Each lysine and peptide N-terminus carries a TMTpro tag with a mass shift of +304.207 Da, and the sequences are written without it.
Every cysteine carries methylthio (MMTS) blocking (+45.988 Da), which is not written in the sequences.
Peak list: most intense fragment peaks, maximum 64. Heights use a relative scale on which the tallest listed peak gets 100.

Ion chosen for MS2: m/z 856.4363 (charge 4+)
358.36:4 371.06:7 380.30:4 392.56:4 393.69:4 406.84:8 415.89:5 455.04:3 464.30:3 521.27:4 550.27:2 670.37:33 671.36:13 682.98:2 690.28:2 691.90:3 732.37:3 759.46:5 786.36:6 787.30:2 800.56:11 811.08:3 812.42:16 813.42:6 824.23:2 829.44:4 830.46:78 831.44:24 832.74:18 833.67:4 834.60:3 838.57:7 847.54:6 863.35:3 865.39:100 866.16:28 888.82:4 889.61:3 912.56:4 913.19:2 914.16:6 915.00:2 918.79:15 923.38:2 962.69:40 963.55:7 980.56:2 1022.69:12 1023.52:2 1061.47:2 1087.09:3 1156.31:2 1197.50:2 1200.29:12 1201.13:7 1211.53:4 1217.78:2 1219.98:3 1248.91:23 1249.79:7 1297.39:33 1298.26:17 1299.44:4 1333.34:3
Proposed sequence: SEHTAPPPEEPTDKSPEAEDPLGVER [99%]
Mods: only the fixed ones
Precursor error: +0.8 ppm
Intensity explained: 49%
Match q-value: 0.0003
Precursor neutral mass: 3421.716 Da
Ions assigned:
670.37: y6
1211.53: y11
923.38: y14++
1022.69: y16++
1087.09: y17++
1200.29: y19++
800.56: y19+++
1248.91: y20++
832.74: y20+++
1297.39: y21++
521.27: b2
759.46: b4
830.46: b5
464.30: b6++
918.79: b20+++
812.42: b5-H2O
671.36: y6 M+1
813.42: b5-H2O M+1
831.44: b5 M+1

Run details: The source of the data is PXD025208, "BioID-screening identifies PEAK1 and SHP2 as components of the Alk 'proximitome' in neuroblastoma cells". Material from Homo sapiens was analysed. Conditions of this sample: strain: neuroblastoma cell line expressing inducible ALK-BirA*; material: cells; extract: streptavidin pull-down of biotinylated proteins. The proteins underwent trypsin digestion. Peptides were fragmented with CID and the spectra were recorded on Orbitrap Fusion Lumos. The fragment scans are low resolution (about ±0.5 m/z).